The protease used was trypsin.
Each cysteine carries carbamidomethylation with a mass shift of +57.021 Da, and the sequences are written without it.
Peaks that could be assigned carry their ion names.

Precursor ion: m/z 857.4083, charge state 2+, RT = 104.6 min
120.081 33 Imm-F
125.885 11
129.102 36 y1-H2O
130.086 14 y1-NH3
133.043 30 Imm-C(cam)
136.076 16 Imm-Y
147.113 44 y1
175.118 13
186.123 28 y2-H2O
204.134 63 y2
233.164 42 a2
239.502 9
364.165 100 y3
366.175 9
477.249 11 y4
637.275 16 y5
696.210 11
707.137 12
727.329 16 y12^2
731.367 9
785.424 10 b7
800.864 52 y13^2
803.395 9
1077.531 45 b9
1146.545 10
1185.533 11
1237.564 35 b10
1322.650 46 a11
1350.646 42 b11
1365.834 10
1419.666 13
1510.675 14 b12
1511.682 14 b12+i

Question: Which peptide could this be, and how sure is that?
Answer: IFGPVRDYECLCGK, 0.99

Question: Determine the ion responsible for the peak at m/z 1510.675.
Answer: At m/z 1510.675: b12, corresponding to the first 12 residues (IFGPVRDYECLC), charge 1+.

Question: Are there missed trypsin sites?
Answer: 1 altogether: after R6.

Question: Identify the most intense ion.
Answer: Ion y3 is the peak at m/z 364.165: the last 3 residues (CGK), charge 1+.

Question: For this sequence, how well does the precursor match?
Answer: The calculated m/z equals 857.4080; accordingly, the error equals +0.3 ppm.